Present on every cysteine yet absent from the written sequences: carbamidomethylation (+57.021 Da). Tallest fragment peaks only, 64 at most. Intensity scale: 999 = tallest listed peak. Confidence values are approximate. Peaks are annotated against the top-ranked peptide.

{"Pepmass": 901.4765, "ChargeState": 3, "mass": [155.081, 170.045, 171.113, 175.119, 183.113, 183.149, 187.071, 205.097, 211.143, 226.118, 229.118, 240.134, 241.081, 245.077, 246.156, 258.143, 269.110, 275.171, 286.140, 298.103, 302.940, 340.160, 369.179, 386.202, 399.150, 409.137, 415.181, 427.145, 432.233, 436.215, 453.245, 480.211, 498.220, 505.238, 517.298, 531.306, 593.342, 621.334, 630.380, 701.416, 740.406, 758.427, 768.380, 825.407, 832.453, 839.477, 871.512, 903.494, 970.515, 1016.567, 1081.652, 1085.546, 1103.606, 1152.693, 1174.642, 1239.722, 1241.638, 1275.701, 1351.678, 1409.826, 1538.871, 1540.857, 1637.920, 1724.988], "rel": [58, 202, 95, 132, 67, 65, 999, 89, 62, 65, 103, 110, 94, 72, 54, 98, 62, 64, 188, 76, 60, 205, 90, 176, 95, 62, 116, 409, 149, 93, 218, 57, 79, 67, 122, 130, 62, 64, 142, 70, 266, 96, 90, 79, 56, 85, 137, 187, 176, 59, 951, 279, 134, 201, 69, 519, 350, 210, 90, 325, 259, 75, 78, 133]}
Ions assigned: y1 +R = 175.119, y2 +A = 246.156, y3 +W = 432.233, y4 +V = 531.306, y5 +V = 630.380, y6 +Q = 758.427, y7 +L = 871.512, y9 +PL = 1081.652, y10 +A = 1152.693, y11 +S = 1239.722, y13 +GI = 1409.826, y14 +E = 1538.871, y15 +V = 1637.920, y16 +S = 1724.988, b2 +[Gln->pyro-Glu]-QE = 241.081, b3 +G = 298.103, b4 +E = 427.145, b4-18 = 409.137, a4 = 399.150, int PGA = 226.118, int GIS-18 = 240.134, int GIS = 258.143, int GEV = 286.140, int PGAN = 340.160, int ANLS = 386.202, int EGEV = 415.181, int PGANL = 453.245
Putative IDs:
1. [Gln->pyro-Glu]-QEGEVPGANLSVEGISAPLLQVVWAR (0.99)
PTMs: cyclisation to pyroglutamate on the N-terminus
Molecular formula: C121H192N32O38
Calculated monoisotopic mass: 2701.4075 Da
Precursor mass error: +0.1 ppm
Bond coverage: 17 of 25
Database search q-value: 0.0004
Stretches of unproven order: Q1-E2, V5-L10, G14-I15, P18-L19

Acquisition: Sample from Cricetulus griseus. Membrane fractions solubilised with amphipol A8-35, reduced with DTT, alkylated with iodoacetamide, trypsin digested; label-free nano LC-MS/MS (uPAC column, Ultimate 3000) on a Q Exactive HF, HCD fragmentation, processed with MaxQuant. Recorded for this sample: strain: CHO cells; material: cells; extract: membrane fraction. Digestion was done with trypsin. The spectra were recorded on Q Exactive HF. These are deconvoluted peaks, so an ion of higher charge, the precursor included, can appear at its 1+ m/z.